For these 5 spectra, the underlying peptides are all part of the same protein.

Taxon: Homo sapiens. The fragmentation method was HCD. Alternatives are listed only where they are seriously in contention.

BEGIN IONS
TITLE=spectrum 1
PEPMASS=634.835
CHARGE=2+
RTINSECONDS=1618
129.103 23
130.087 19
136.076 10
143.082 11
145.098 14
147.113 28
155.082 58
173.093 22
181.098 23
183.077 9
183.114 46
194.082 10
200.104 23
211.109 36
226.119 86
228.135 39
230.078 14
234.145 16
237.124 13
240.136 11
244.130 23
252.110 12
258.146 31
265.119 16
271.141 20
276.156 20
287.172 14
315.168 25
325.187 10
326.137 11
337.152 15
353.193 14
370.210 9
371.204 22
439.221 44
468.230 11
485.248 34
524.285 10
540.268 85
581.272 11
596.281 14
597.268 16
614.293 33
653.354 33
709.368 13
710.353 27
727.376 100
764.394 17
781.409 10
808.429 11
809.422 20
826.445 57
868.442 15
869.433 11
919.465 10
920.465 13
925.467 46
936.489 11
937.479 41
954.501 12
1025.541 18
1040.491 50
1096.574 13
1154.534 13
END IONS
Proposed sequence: ATAAQVLENHSK (firm, 99%)
Peaks accounted for: [(147.113, "y1"), (234.145, "y2"), (371.204, "y3"), (485.248, "y4"), (614.293, "y5"), (727.376, "y6"), (826.445, "y7"), (954.501, "y8"), (1025.541, "y9"), (1096.574, "y10"), (173.093, "b2"), (244.130, "b3"), (315.168, "b4"), (129.103, "y1-H2O"), (130.087, "y1-NH3"), (353.193, "y3-H2O"), (596.281, "y5-H2O"), (597.268, "y5-NH3"), (709.368, "y6-H2O"), (710.353, "y6-NH3"), (808.429, "y7-H2O"), (809.422, "y7-NH3"), (936.489, "y8-H2O"), (937.479, "y8-NH3"), (155.082, "b2-H2O"), (226.119, "b3-H2O"), (524.285, "b6-H2O"), (145.098, "a2"), (287.172, "a4"), (143.082, "int. AA"), (200.104, "int. AQ"), (228.135, "int. QV"), (252.110, "int. NH"), (271.141, "int. AAQ"), (370.210, "int. AAQV")]

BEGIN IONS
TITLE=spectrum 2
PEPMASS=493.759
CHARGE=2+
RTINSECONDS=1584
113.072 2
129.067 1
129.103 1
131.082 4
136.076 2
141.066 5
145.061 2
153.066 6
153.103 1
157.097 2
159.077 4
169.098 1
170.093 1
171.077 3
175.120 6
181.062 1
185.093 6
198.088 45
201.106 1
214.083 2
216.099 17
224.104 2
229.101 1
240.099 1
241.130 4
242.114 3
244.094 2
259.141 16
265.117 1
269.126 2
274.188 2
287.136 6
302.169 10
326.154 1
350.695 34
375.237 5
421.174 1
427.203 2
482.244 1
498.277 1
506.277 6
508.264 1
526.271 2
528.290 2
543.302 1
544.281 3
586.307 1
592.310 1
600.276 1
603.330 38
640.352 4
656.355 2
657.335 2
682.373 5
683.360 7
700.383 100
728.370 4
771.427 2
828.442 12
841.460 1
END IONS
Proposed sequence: ASGAPPMTVR (firm, 99%)
Peaks accounted for: [(175.120, "y1"), (274.188, "y2"), (375.237, "y3"), (506.277, "y4"), (603.330, "y5"), (302.169, "y5 2+"), (700.383, "y6"), (350.695, "y6 2+"), (771.427, "y7"), (828.442, "y8"), (159.077, "b2"), (216.099, "b3"), (287.136, "b4"), (586.307, "y5-NH3"), (682.373, "y6-H2O"), (683.360, "y6-NH3"), (141.066, "b2-H2O"), (198.088, "b3-H2O"), (269.126, "b4-H2O"), (131.082, "a2"), (259.141, "a4"), (129.067, "int. GA"), (145.061, "int. SG"), (169.098, "int. AP"), (201.106, "int. PM-CO"), (229.101, "int. PM"), (326.154, "int. PPM"), (427.203, "int. PPMT"), (526.271, "int. PPMTV")]

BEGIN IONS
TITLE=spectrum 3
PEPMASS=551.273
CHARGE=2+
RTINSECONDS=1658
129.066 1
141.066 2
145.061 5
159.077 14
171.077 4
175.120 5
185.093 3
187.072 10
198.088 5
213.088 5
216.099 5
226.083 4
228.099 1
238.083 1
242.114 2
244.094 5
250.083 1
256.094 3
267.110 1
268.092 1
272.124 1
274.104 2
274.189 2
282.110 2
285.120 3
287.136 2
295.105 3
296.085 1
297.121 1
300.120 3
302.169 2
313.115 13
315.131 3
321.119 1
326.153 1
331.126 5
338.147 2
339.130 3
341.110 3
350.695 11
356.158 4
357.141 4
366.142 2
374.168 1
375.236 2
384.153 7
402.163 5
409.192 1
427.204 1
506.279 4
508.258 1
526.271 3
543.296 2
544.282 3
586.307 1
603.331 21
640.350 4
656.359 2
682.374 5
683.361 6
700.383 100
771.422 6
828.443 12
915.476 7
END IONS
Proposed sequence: N(deam)ASGAPPMTVR (firm, 99%)
Peaks accounted for: [(175.120, "y1"), (274.189, "y2"), (375.236, "y3"), (506.279, "y4"), (603.331, "y5"), (302.169, "y5 2+"), (700.383, "y6"), (350.695, "y6 2+"), (771.422, "y7"), (828.443, "y8"), (915.476, "y9"), (187.072, "b2"), (274.104, "b3"), (331.126, "b4"), (402.163, "b5"), (586.307, "y5-NH3"), (682.374, "y6-H2O"), (683.361, "y6-NH3"), (256.094, "b3-H2O"), (313.115, "b4-H2O"), (384.153, "b5-H2O"), (159.077, "a2"), (374.168, "a5"), (129.066, "int. GA"), (145.061, "int. SG"), (198.088, "int. ASG-H2O"), (216.099, "int. ASG"), (287.136, "int. ASGA"), (326.153, "int. PPM"), (427.204, "int. PPMT"), (526.271, "int. PPMTV")]

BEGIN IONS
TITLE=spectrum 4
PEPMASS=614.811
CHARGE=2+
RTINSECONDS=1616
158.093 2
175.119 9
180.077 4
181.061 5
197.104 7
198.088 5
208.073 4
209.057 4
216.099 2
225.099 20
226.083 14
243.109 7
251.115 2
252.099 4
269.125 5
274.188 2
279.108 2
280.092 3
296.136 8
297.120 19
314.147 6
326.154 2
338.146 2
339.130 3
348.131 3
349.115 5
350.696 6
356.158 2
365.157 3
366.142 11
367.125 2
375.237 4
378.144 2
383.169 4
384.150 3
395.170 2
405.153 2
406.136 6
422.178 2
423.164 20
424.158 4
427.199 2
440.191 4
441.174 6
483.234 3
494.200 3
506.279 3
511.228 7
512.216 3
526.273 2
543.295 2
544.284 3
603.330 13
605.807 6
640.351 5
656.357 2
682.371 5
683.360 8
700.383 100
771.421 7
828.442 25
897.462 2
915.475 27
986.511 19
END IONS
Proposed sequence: QNASGAPPMTVR (firm, 99%)
Peaks accounted for: [(175.119, "y1"), (274.188, "y2"), (375.237, "y3"), (506.279, "y4"), (603.330, "y5"), (700.383, "y6"), (350.696, "y6 2+"), (771.421, "y7"), (828.442, "y8"), (915.475, "y9"), (986.511, "y10"), (243.109, "b2"), (314.147, "b3"), (158.093, "y1-NH3"), (682.371, "y6-H2O"), (683.360, "y6-NH3"), (897.462, "y9-H2O"), (225.099, "b2-H2O"), (226.083, "b2-NH3"), (296.136, "b3-H2O"), (297.120, "b3-NH3"), (383.169, "b4-H2O"), (384.150, "b4-NH3"), (440.191, "b5-H2O"), (441.174, "b5-NH3"), (511.228, "b6-H2O"), (512.216, "b6-NH3"), (605.807, "precursor-H2O 2+"), (198.088, "int. ASG-H2O"), (216.099, "int. ASG"), (326.154, "int. PPM"), (427.199, "int. PPMT"), (526.273, "int. PPMTV")]

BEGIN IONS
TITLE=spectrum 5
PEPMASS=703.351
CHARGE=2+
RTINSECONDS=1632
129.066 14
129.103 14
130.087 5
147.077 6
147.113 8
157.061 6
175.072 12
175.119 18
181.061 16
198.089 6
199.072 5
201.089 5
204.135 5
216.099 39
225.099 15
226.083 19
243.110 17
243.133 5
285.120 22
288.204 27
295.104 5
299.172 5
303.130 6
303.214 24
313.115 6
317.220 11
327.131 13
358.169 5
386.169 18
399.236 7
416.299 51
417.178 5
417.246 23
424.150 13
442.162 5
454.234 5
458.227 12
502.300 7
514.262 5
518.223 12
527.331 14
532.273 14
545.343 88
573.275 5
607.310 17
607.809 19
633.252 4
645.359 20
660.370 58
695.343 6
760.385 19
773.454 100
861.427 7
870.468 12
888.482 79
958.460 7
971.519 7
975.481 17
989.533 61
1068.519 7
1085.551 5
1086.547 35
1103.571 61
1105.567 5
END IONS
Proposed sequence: SSQNTDLDELRK (firm, 99%)
Peaks accounted for: [(147.113, "y1"), (303.214, "y2"), (416.299, "y3"), (545.343, "y4"), (660.370, "y5"), (773.454, "y6"), (888.482, "y7"), (989.533, "y8"), (1103.571, "y9"), (175.072, "b2"), (303.130, "b3"), (417.178, "b4"), (518.223, "b5"), (633.252, "b6"), (129.103, "y1-H2O"), (130.087, "y1-NH3"), (527.331, "y4-H2O"), (870.468, "y7-H2O"), (971.519, "y8-H2O"), (1086.547, "y9-NH3"), (607.310, "y10-H2O 2+"), (607.809, "y10-NH3 2+"), (157.061, "b2-H2O"), (285.120, "b3-H2O"), (147.077, "a2"), (198.089, "int. SQ-H2O"), (216.099, "int. SQ"), (243.110, "int. QN"), (243.133, "int. EL"), (399.236, "int. ELR"), (514.262, "int. DELR")]

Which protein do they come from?
TBC1 domain family member 22B (TBC1D22B, Q9NU19).

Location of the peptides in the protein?
ATAAQVLENHSK (95-106), QNASGAPPMTVR (170-181), NASGAPPMTVR (171-181), ASGAPPMTVR (172-181), SSQNTDLDELRK (194-205).

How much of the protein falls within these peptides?
36 out of 505 residues (7%).